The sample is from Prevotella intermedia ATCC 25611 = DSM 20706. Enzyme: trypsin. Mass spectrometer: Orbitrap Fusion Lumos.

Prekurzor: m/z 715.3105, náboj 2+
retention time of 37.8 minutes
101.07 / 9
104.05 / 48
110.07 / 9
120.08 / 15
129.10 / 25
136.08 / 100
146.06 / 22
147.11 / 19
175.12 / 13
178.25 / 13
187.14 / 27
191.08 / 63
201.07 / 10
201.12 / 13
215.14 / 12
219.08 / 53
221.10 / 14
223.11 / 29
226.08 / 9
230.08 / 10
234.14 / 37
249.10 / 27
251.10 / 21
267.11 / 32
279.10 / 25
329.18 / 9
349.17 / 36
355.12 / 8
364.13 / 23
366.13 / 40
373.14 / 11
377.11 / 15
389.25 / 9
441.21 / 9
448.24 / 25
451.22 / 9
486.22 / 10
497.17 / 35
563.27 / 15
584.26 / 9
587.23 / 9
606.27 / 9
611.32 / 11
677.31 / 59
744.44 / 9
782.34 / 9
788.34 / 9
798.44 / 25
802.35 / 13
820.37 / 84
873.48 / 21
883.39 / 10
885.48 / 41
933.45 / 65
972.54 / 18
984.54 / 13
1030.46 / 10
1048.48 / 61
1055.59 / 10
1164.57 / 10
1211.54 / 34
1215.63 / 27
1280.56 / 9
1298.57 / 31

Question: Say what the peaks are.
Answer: 104.05 [immonium M] | 129.10 [y1-H2O] | 136.08 [immonium Y] | 147.11 [y1] | 191.08 [a2] | 201.07 [b2-H2O] | 219.08 [b2] | 223.11 [internal SY-CO] | 230.08 [internal ND] | 234.14 [y2] | 251.10 [internal SY] | 279.10 [internal YD] | 349.17 [y3] | 355.12 [internal E[+14.0157]ND-H2O] | 364.13 [b3-H2O] | 366.13 [internal SYD] | 373.14 [internal E[+14.0157]ND] | 448.24 [y4] | 486.22 [internal DIE[+14.0157]N] | 497.17 [b4] | 563.27 [y5] | 606.27 [y10++] | 677.31 [y6] | 802.35 [y7-H2O] | 820.37 [y7] | 933.45 [y8] | 1048.48 [y9] | 1211.54 [y10] | 1280.56 [y11-H2O] | 1298.57 [y11]

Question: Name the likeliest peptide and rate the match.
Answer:
#1 MSYDIE[+14.0157]NDVDSK (confidence 90%)

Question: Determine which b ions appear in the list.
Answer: b2 and b4.

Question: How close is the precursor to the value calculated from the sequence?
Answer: Against the calculated m/z of 715.3112, the error is -1.0 ppm.